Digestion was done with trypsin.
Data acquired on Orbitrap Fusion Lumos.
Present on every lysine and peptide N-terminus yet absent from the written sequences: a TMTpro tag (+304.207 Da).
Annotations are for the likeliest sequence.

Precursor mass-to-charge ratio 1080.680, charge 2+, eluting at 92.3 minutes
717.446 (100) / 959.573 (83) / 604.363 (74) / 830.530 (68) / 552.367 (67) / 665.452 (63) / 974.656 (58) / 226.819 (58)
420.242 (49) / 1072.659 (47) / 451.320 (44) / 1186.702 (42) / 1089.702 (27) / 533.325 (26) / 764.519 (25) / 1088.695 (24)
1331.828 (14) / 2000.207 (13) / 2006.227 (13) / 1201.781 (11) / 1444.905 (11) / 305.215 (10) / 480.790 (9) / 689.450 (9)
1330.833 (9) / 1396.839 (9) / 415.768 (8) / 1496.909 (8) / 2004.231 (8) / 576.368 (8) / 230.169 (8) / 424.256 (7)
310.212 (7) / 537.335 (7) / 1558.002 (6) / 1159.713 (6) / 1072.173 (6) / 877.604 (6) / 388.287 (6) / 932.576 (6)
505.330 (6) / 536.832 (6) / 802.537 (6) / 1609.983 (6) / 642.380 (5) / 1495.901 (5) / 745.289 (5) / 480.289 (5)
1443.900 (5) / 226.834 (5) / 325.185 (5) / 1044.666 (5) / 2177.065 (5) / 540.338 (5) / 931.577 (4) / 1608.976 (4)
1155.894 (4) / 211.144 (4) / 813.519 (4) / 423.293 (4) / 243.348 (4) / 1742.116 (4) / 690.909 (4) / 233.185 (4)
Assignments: y1 = 451.320 | y2 = 552.367 | y3 = 665.452 | y4 = 764.519 | y5 = 877.604 | y6 = 974.656 | y7 = 1088.695 | y8 = 1201.781 | y9 = 1330.833 | y10 = 1443.900 | b1 = 420.242 | b2 = 533.325 | b3 = 604.363 | b4 = 717.446 | b5 = 830.530 | b6 = 959.573 | b7 = 1072.659 | b8 = 1186.702 | b10 = 1396.839 | b11 = 1495.901 | b12 = 1608.976 | a2 = 505.330 | a3 = 576.368 | a4 = 689.450 | a5 = 802.537 | a6 = 931.577 | a7 = 1044.666 | parent-NH3 2+ = 1072.173 | internal-PL = 211.144 | internal-PLV = 310.212 | internal-INP = 325.185 | internal-PLVI = 423.293 | internal-NPLV = 424.256 | cleaved tag = 305.215 | y7 isotope = 1089.702 | y9 isotope = 1331.828 | b11 isotope = 1496.909 | b12 isotope = 1609.983
Putative IDs:
- DLALIEINPLVITK 0.99
Modifications: only the fixed ones | Monoisotopic mass: 2159.3426 Da | Explained intensity: 81% | Backbone bonds with an ion: 13 of 13 | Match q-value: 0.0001 | Order not fixed by the main ion series: none